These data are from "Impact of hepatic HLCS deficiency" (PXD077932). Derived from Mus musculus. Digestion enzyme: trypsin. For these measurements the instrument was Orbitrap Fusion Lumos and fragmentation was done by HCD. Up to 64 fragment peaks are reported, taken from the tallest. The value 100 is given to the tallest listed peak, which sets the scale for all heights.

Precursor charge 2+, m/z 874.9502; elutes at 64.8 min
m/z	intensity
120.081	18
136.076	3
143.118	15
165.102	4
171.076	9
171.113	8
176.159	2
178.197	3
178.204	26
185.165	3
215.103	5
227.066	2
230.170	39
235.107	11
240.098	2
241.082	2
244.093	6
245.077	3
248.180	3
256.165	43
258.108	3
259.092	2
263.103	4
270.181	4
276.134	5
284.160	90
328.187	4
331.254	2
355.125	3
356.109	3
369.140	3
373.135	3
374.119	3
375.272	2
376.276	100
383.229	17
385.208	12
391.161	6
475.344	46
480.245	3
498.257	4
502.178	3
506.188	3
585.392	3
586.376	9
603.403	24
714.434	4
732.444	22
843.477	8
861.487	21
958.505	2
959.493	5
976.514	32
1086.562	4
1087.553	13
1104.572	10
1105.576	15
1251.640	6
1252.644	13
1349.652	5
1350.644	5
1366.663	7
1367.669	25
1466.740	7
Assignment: (ac)-AGLVDFQDEEQVK(tmt) (99%)
Calculated mass: 1747.8831 Da; Precursor mass error: +1.5 ppm; Bonds covered: 11 of 12; Source protein: Cytochrome c oxidase assembly factor 7 (Coa7, Q921H9); Protein positions: 2-14
Fragment assignments:
ion	m/z
y1	376.276
b3	284.160
y2	475.344
a3	256.165
cleaved tag	230.170
y6	976.514
y3	603.403
y4	732.444
y5	861.487
immonium F	120.081
b4	383.229
int. GL-CO	143.118
y7-NH3	1087.553
int. GLVD	385.208
int. DF-CO	235.107
y7	1104.572
b2	171.076
y3-NH3	586.376
y5-H2O	843.477
int. GL	171.113
y9	1366.663
y8	1251.640
int. DFQ	391.161
int. QD	244.093
int. FQ	276.134
y9-NH3 13C	1350.644
y6-NH3	959.493
int. VD	215.103
y9-NH3	1349.652
int. GLV	270.181
y4-H2O	714.434
y7-H2O	1086.562
b5	498.257
int. LVD	328.187
int. DF	263.103
int. QDE	373.135
int. DE	245.077
int. DEE-H2O	356.109
int. EQ	258.108
int. DFQD	506.188
y3-H2O	585.392
int. QDEE	502.178
int. QDE-H2O	355.125
int. DEE	374.119
b5-H2O	480.245
int. EE-H2O	241.082
y6-H2O	958.505
int. DE-H2O	227.066
int. EE	259.092
int. EQ-H2O	240.098